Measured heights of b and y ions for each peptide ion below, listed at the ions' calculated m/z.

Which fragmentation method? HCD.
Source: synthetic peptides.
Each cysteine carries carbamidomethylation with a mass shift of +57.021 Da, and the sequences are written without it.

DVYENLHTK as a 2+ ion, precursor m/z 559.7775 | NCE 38
  385.219=999 [y3]
  904.452=747 [y7]
  741.389=640 [y6]
  215.103=548 [b2]
  248.160=460 [y2]
  612.346=454 [y5]
  147.113=279 [y1]
  498.303=189 [y4]
  378.166=100 [b3]
  452.730=62 [y7^2+]
  734.336=61 [b6]
  507.209=37 [b4]

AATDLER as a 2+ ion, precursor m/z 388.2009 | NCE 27
  633.320=999 [y5]
  532.273=484 [y4]
  417.246=403 [y3]
  175.119=342 [y1]
  143.081=289 [b2]
  704.357=175 [y6]
  304.162=63 [y2]

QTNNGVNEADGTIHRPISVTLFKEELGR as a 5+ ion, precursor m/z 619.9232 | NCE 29
  723.399=999 [y19^3+]
  747.078=810 [y20^3+]
  685.057=591 [y18^3+]
  515.221=463 [b5]
  828.106=453 [y22^3+]
  603.310=348 [y5]
  614.289=266 [b6]
  790.092=218 [y21^3+]
  594.672=203 [y15^3+]
  731.405=178 [y6]
  632.367=165 [y16^3+]
  728.332=130 [b7]
  878.473=126 [y7]
  474.267=116 [y4]
  175.119=94 [y1]
  546.806=90 [y9^2+]
  439.740=87 [y7^2+]
  345.224=80 [y3]
  230.114=69 [b2]
  344.156=65 [b3]
  744.925=59 [y13^2+]
  831.766=59 [b23^3+]
  458.199=57 [b4]
  366.206=56 [y6^2+]
  666.049=51 [y17^3+]
  991.557=50 [y8]
  891.505=43 [y15^2+]
  857.375=42 [b8]
  1027.081=38 [y18^2+]
  232.140=36 [y2]
  548.986=35 [y14^3+]
  639.856=35 [y11^2+]
  496.282=24 [y8^2+]

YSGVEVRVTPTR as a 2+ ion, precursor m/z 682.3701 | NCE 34
  414.756=999 [y7^2+]
  175.119=991 [y1]
  373.219=291 [y3]
  573.336=271 [y5]
  251.103=230 [b2]
  474.267=230 [y4]
  308.124=223 [b3]
  1189.621=214 [b11]
  991.521=206 [b9]
  557.322=159 [y10^2+]
  600.838=152 [y11^2+]
  791.405=124 [b7]
  536.235=94 [b5]
  407.193=83 [b4]
  365.222=59 [y6^2+]
  479.277=47 [y8^2+]
  890.473=45 [b8]
  528.812=37 [y9^2+]
  957.548=36 [y8]
  276.167=22 [y2]
  635.304=20 [b6]

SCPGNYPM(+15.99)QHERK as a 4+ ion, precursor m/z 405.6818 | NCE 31
  471.235=999 [y7^2+]
  248.070=205 [b2]
  697.374=202 [y5]
  569.315=172 [y4]
  516.187=153 [b5]
  422.708=123 [y6^2+]
  458.219=92 [y11^3+]
  303.214=90 [y2]
  432.257=90 [y3]
  314.492=84 [y7^3+]
  402.144=71 [b4]
  844.409=67 [y6]
  552.766=56 [y8^2+]
  638.299=51 [y10^2+]
  147.113=41 [y1]
  345.123=26 [b3]
  941.462=20 [y7]
  285.161=18 [y4^2+]

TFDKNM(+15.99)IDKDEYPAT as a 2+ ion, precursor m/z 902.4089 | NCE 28
  288.155=999 [y3]
  1516.662=351 [b12]
  842.880=164 [b14^2+]
  758.835=154 [b12^2+]
  451.219=132 [y4]
  807.361=84 [b13^2+]
  1353.599=78 [b11]
  866.408=67 [b7]
  981.435=62 [b8]
  249.123=56 [b2]
  720.837=54 [y12^2+]
  677.303=53 [b11^2+]
  364.150=52 [b3]
  753.324=52 [b6]
  823.383=50 [y7]
  606.288=47 [b5]
  778.351=45 [y13^2+]
  938.410=42 [y8]
  612.782=34 [b10^2+]
  1109.530=33 [b9]
  1312.573=32 [y11]
  492.245=29 [b4]
  191.103=27 [y2]
  1224.557=27 [b10]
  1051.494=21 [y9]
  851.885=19 [y14^2+]
  1198.530=17 [y10]
  1555.694=7 [y13]
  120.066=6 [y1]

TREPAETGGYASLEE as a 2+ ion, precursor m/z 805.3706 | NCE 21
  731.844=999 [b14^2+]
  1333.638=326 [b13]
  277.103=307 [y2]
  1133.522=283 [b11]
  667.323=211 [b13^2+]
  610.781=208 [b12^2+]
  684.331=193 [b6]
  1220.554=185 [b12]
  1062.485=185 [b10]
  477.219=183 [y4]
  390.187=144 [y3]
  548.256=124 [y5]
  785.379=119 [b7]
  567.265=114 [b11^2+]
  387.199=111 [b3]
  926.410=82 [y9]
  555.289=70 [b5]
  825.362=60 [y8]
  258.156=56 [b2]
  899.422=54 [b9]
  1223.543=54 [y12]
  842.400=52 [b8]
  531.746=52 [b10^2+]
  148.060=46 [y1]
  711.320=37 [y6]
  1352.585=37 [y13]
  1055.453=29 [y10]
  1462.681=28 [b14]
  768.341=25 [y7]
  484.251=7 [b4]
  1126.490=4 [y11]

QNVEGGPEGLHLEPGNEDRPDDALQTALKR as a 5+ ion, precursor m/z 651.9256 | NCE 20
  729.355=999 [b14^2+]
  632.657=212 [y17^3+]
  243.109=201 [b2]
  929.134=134 [y26^3+]
  588.383=131 [y5]
  342.177=124 [b3]
  713.366=94 [y19^3+]
  809.698=91 [b23^3+]
  716.441=79 [y6]
  500.271=68 [y13^3+]
  972.148=67 [y27^3+]
  487.335=64 [y4]
  759.052=59 [y20^3+]
  358.724=45 [y6^2+]
  675.671=43 [y18^3+]
  416.298=41 [y3]
  815.754=40 [y22^3+]
  471.220=40 [b4]
  948.482=36 [y17^2+]
  680.828=35 [b13^2+]
  891.119=30 [y24^3+]
  600.306=28 [y16^3+]
  749.902=27 [y13^2+]
  294.695=26 [y5^2+]
  559.765=24 [b11^2+]
  450.785=23 [y8^2+]
  175.119=23 [y1]
  461.928=21 [y12^3+]